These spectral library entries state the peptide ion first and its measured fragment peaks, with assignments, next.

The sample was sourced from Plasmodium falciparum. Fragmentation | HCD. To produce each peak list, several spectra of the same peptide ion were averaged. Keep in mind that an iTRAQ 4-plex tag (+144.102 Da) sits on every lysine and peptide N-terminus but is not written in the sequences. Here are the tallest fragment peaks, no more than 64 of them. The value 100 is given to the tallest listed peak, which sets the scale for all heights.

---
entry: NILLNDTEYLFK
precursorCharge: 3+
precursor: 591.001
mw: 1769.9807
mz_values: [110.072,136.076,145.108,159.092,175.108,175.119,183.150,189.088,199.072,201.124,212.067,213.088,215.140,217.083,228.135,228.183,230.078,231.098,233.166,246.194,247.109,249.161,259.153,265.119,277.155,289.213,291.216,293.114,296.089,301.200,313.115,343.162,344.243,372.238,388.269,402.248,404.301,405.260,409.172,414.241,436.281,438.285,455.761,456.255,457.327,473.287,483.318,485.322,520.283,551.370,566.346,570.412,579.330,586.371,598.407,712.450,714.434,825.468,827.478,843.477,910.515,928.527,1039.558,1057.569]
intensity_values: [3,69,8,3,3,2,3,2,5,2,2,4,3,2,4,3,5,4,3,2,2,11,13,4,3,3,66,2,3,3,6,3,5,33,2,3,6,2,3,2,5,100,3,3,8,4,3,59,3,34,3,3,2,4,30,12,26,4,18,7,8,5,5,14]
assignment: [null,"Y immonium","intact tag",null,null,null,null,"internal DT-CO","internal DT-H2O",null,null,"internal TE-H2O",null,"internal DT","internal LN",null,"internal ND","internal TE",null,null,null,"internal YL-CO","b1","internal EY-CO","internal YL",null,"y1","internal EY",null,null,null,"internal LND","a2","b2",null,null,null,null,null,null,null,"y2",null,null,"a3",null,null,"b3",null,"y3",null,"a4",null,null,"b4","b5","y4","y5-H2O","b6","y5","b7-H2O","b7","b8-H2O","b8"]
Reliability: 99%